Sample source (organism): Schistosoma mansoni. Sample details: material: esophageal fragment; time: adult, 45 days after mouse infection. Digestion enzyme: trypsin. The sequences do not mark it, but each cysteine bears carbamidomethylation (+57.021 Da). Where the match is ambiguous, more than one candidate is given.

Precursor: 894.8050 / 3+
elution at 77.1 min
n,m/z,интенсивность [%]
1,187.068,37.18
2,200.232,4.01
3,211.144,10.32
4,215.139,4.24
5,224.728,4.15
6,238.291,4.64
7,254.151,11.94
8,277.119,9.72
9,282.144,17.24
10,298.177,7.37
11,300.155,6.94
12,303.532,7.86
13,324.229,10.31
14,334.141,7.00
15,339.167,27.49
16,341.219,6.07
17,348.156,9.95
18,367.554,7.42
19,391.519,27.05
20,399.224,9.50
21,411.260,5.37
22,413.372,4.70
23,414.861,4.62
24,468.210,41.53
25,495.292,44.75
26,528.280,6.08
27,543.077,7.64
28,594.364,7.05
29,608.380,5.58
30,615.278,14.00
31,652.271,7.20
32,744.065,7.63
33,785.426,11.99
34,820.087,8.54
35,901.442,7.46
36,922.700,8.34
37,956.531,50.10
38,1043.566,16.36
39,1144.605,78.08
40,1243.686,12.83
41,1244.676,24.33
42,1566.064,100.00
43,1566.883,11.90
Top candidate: [Gln->pyro-Glu]-QGIGEFEAITSPLLVTSPHNLPGPPK
Assignment confidence: 90%
Alternative assignments: -
Modified residues: cyclisation to pyroglutamate on the N-terminus; Monoisotopic mass: 2681.4065 Da; Precursor mass error: -5.0 ppm; Backbone bonds with an ion: 12 of 25; From protein: Titin (A0A5K4F423); Order taken from the database: Q1-I3, E7-S11, P12-L14, P18-N20, P22-G23, P24-K26
What each peak is: 1144.61 -> y11+, 956.53 -> y9+, 495.29 -> y5+, 468.21 -> b5+, 339.17 -> b4+, 282.14 -> b3+, 1043.57 -> y10+, 615.28 -> b6+, 1243.69 -> y12+, 254.15 -> a3+, 1566.88 -> y15+, 211.14 -> internal PL, 324.23 -> internal PLL, 348.16 -> internal FEA, 277.12 -> internal EF, 399.22 -> internal ITSP, 298.18 -> internal SPL, 334.14 -> internal GEF, 300.16 -> internal IGE, 341.22 -> y3+, 608.38 -> y6+, 411.26 -> internal SPLL, 215.14 -> internal IT